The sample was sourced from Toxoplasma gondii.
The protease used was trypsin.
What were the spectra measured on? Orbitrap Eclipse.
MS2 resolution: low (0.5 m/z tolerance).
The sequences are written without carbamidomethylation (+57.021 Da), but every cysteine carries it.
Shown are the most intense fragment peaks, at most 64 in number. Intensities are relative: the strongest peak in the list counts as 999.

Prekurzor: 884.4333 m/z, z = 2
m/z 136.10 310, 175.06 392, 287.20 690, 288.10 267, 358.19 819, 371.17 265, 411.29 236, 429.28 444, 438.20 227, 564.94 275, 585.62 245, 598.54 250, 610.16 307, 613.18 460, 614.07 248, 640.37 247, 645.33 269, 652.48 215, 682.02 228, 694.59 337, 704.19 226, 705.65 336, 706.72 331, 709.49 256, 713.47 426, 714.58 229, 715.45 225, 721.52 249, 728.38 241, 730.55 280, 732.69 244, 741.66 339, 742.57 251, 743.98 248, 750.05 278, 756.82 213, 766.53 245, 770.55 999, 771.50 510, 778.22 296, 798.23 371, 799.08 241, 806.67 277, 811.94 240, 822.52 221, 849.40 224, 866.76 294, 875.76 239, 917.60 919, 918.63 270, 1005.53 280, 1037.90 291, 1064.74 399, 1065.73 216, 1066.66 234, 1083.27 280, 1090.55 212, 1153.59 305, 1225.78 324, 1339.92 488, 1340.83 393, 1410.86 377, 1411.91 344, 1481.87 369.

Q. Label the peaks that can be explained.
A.
* 175.06 = y1 +R
* 713.47 = y6
* 770.55 = y7 +G
* 917.60 = y8 +F
* 1064.74 = y9 +F
* 613.18 = y10^2+ +C
* 1339.92 = y11 +D
* 1410.86 = y12 +A
* 1481.87 = y13 +A
* 741.66 = y13^2+
* 798.23 = y14^2+ +L
* 287.20 = b2 +[+42.0106]-ML
* 358.19 = b3 +A
* 429.28 = b4 +A
* 704.19 = b6 +DC
* 598.54 = y5-H2O
* 411.29 = b4-H2O
* 875.76 = p-H2O^2+
* 714.58 = y6 iso1
* 771.50 = y7 iso1
* 918.63 = y8 iso1
* 1065.73 = y9 iso1
* 1340.83 = y11 iso1
* 1411.91 = y12 iso1

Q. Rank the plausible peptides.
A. [+42.0106]-MLAADCFFGPDVVKR
ID confidence: very high
Also possible: none found

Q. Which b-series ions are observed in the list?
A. b2, b3, b4 and b6.

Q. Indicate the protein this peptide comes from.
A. PDI family protein (TGME49_225790, A0A125YFI4), residues 1 to 15.

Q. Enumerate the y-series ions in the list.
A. y1, y6, y7, y8, y9, y10, y11, y12, y13 and y14.